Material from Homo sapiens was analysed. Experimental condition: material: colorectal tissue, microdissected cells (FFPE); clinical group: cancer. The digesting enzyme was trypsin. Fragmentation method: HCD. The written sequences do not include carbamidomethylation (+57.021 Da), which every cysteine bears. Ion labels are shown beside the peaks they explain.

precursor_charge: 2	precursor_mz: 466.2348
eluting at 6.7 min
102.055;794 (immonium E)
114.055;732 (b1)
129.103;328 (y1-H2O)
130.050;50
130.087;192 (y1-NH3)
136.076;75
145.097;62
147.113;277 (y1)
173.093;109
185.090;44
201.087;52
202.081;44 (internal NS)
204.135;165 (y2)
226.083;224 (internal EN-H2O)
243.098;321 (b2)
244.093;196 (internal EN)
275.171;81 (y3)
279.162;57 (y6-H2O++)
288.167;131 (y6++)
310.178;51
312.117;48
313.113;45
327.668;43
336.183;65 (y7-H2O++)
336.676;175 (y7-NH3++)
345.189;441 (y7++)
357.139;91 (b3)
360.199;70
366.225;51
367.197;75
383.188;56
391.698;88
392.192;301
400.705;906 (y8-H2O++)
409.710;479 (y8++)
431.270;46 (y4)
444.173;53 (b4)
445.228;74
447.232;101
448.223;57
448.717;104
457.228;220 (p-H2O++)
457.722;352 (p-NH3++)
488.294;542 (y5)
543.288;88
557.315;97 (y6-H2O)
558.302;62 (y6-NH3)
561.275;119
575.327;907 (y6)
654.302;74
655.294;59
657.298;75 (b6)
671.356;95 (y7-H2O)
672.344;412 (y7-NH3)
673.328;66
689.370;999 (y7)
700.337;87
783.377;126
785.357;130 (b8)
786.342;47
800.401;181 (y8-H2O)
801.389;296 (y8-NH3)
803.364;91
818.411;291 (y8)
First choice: (ac)-AENSGRAGK
Probability correct: 0.99
Molecular formula: C36H62N14O15 | Calculated monoisotopic mass: 930.4519 Da | Share of listed intensity explained: 82% | Backbone bonds with an ion: 8 of 8 | Precursor neutral mass: 930.455 Da